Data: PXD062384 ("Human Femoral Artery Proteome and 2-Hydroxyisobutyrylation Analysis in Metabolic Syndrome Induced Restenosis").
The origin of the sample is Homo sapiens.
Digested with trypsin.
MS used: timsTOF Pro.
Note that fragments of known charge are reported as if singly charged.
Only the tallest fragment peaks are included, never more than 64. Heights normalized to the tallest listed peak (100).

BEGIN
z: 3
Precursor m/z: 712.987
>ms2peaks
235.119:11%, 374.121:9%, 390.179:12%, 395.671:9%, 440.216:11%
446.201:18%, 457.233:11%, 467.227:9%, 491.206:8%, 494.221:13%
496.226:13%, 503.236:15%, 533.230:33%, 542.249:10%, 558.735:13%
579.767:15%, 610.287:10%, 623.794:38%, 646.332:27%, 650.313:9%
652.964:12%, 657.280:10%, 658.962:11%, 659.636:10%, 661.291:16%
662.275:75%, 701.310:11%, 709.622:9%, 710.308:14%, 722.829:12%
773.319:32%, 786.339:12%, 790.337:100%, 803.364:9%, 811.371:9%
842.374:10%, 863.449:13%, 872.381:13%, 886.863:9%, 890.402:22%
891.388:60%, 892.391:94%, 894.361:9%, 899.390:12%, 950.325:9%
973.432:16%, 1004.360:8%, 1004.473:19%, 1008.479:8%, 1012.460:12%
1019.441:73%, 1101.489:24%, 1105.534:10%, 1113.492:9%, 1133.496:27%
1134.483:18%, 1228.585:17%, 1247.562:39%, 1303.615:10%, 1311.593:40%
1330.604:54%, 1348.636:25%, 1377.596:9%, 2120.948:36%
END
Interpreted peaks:
y(8)++: 446.201
b(5)-NH3: 542.249
b(10)-NH3++: 579.767
b(11)++: 623.794
b(8)-H2O: 872.381
b(8): 890.402
y(8): 891.388
b(18)-NH3++: 973.432
y(18)++: 1012.460
b(9): 1019.441
b(11)-H2O: 1228.585
y(11): 1247.562
Best hit: IDDSKEAMERANGMELDGR, 45%
Precursor neutral mass: 2135.939 Da